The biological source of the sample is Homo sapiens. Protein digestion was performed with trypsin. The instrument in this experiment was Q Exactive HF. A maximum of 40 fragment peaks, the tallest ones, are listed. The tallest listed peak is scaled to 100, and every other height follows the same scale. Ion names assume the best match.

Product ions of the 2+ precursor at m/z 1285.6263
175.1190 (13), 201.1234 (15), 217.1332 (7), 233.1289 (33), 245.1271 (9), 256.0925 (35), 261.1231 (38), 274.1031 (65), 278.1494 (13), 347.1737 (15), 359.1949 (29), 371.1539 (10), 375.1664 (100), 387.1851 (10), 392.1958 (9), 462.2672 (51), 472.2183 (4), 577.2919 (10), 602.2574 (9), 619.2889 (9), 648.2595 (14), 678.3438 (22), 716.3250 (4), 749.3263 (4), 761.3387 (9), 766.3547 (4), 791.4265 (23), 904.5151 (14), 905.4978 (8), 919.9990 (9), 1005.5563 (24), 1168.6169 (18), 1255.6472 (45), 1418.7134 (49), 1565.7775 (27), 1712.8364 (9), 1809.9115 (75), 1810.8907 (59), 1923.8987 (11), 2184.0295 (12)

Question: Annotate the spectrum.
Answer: 375.1664 is int(PYN), 1809.9115 is y15, 274.1031 is b3, 462.2672 is y4, 1418.7134 is y12, 1255.6472 is y11, 261.1231 is int(PY), 256.0925 is b3-H2O, 233.1289 is int(PY-CO), 359.1949 is a4, 1565.7775 is y13, 1005.5563 is y9, 791.4265 is y7, 678.3438 is y6, 1168.6169 is y10, 201.1234 is int(SI), 904.5151 is y8, 175.1190 is y1, 2184.0295 is y18, 577.2919 is y5, 387.1851 is b4, 761.3387 is b7, 619.2889 is int(PYNPF), 245.1271 is int(PF), 1712.8364 is y14, 392.1958 is int(PFF), 217.1332 is int(PF-CO), 472.2183 is int(PYNP), 766.3547 is int(PYNPFF)

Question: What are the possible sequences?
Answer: ASDIPYNPFFYSYTLLTDSSIR
Posterior probability: 99%

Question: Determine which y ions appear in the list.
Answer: y1, y4, y5, y6, y7, y8, y9, y10, y11, y12, y13, y14, y15 and y18.